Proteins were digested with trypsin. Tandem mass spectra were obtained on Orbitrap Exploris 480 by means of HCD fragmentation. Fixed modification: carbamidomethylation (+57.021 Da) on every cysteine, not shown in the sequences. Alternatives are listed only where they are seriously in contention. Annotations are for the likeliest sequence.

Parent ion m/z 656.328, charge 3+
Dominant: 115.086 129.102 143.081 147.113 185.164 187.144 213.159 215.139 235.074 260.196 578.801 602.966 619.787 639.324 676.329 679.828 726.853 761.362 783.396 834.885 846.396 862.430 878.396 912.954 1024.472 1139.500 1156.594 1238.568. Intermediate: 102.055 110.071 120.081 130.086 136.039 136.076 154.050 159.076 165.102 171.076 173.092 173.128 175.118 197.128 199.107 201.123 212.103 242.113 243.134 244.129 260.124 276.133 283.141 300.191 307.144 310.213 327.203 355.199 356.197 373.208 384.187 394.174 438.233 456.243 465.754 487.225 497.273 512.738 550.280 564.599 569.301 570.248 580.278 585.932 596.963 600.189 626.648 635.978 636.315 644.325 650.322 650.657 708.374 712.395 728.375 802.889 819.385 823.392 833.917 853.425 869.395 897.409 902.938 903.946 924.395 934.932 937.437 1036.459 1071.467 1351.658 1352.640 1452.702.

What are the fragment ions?
726.853: y13(2+) | 115.086: a2 | 143.081: b2 | 1238.568: y11 | 619.787: y11(2+) | 129.102: y1-18 | 1139.500: y10 | 147.113: y1 | 783.396: y14(2+) | 676.329: y12(2+) | 862.430: y16(2+) | 912.954: y17(2+) | 1024.472: y9 | 394.174: y3 | 650.657: p-17(3+) | 580.278: y5 | 833.917: y15(2+) | 512.738: y9(2+) | 244.129: b3 | 130.086: y1-17 | 570.248: y10(2+) | 903.946: y17-18(2+) | 1351.658: y12 | 260.124: int(TGT) | 242.113: int(TGT-18) | 650.322: p-18(3+) | 307.144: y2 | 708.374: y6 | 853.425: y16-18(2+) | 283.141: b4-18 | 384.187: b5-18 | 1452.702: y13 | 497.273: b6-18 | 373.208: int(TGTL) | 937.437: y8 | 823.392: y7

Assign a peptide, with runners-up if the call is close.
AATGTLTIVDSNDKSVSCK, probability 99%

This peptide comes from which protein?
DUF4988 domain-containing protein (DWX27_08200, A0A412P9Z9, Bacteroides intestinalis), residues 65 to 83 (not unique: other genes encoding it, 3).

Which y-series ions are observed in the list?
y1, y2, y3, y5, y6, y7, y8, y9, y10, y11, y12, y13, y14, y15, y16 and y17.

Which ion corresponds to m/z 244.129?
m/z 244.129 represents b3, namely the first 3 residues (AAT), charge 1+.